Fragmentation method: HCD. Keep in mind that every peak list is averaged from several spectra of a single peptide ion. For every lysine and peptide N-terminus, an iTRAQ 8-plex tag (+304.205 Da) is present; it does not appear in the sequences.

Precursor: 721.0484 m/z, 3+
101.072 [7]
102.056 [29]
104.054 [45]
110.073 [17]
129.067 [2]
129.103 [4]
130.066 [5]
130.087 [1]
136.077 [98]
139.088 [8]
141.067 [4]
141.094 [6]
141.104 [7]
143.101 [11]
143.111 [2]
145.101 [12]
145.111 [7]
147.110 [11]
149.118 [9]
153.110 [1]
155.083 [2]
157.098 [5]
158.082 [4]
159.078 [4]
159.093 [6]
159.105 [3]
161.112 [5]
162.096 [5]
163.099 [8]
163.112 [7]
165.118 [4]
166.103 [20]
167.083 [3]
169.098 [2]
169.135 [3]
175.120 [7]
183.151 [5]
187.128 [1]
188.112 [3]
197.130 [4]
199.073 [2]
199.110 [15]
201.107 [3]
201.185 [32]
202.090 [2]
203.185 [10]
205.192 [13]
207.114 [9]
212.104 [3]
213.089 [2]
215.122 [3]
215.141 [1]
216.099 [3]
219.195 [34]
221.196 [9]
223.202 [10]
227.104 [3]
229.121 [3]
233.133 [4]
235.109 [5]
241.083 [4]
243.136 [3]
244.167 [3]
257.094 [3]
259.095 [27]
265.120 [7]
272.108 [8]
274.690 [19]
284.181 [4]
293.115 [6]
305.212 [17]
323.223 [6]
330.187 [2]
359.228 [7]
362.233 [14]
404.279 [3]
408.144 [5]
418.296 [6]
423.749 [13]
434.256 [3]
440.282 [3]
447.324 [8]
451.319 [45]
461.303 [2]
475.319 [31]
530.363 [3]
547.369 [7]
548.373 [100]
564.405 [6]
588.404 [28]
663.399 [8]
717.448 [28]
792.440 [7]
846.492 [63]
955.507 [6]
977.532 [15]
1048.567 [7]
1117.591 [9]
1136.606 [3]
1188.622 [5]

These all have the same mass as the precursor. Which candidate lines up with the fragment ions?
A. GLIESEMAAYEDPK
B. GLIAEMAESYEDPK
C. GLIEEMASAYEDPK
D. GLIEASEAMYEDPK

C.

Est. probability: 99%
Assignments: 451.32: y1; 548.37: y2; 274.69: y2²⁺; 663.40: y3; 792.44: y4; 955.51: y5; 362.23: b1; 475.32: b2; 588.40: b3; 717.45: b4; 846.49: b5; 977.53: b6; 1048.57: b7; 530.36: y2-H2O; 1117.59: b8-H2O; 1188.62: b9-H2O; 447.32: a2; 141.07: int(AS-H2O); 159.08: int(AS); 207.11: int(AY-CO); 213.09: int(DP); 215.14: int(IE-CO); 235.11: int(AY); 241.08: int(EE-H2O); 243.14: int(IE); 259.10: int(EE); 265.12: int(YE-CO); 293.12: int(YE); 408.14: int(YED); 102.06: Imm-E; 104.05: Imm-M; 136.08: Imm-Y; 305.21: whole tag